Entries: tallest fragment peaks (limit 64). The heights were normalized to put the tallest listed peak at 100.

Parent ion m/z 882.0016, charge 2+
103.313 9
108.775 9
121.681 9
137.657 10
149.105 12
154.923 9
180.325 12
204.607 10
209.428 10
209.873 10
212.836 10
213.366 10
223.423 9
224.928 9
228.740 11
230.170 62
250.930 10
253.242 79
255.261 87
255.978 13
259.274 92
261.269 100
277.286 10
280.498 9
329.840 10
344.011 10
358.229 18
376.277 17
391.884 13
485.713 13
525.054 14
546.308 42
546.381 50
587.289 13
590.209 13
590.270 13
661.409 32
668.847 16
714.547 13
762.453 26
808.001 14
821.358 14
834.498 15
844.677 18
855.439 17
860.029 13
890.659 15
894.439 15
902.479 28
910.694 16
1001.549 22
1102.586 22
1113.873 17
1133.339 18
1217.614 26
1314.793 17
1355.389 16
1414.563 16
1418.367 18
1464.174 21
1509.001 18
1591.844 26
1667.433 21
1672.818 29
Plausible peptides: {"[TMT6plex]-QSTLGEGVTN[Deamidated]GIK[TMT6plex]": "confident, 99%"}
Modified residues: a TMT 6/10/11-plex tag on the N-terminus, deamidation on N10 and a TMT 6/10/11-plex tag on K13
Formula: C70[13C]8H133N17[15N]2O26
Monoisotopic mass: 1761.9878 Da
Backbone bonds with an ion: 7 of 12
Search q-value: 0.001
Neutral mass: 1761.989 Da
Residues the ladder does not order: S2-T3, L4-G7, G11-I12
Ions assigned: whole tag 230.170; b1 358.229; y1 376.277; b3 546.308; y3 546.381; y4 661.409; y5 762.453; b7 902.479; b8 1001.549; b9 1102.586; b10 1217.614

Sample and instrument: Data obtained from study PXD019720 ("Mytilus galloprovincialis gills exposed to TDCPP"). This sample is of Mytilus galloprovincialis origin. Sample conditions: run type: fraction series; material: gills; mixed conditions: control, solvent control (acetone) and TDCPP 10 µg/L at 7 and 28 days; extract: high pH reversed-phase peptide fraction; fraction: fraction 3. Protease: trypsin. Data acquired on LTQ Orbitrap Elite.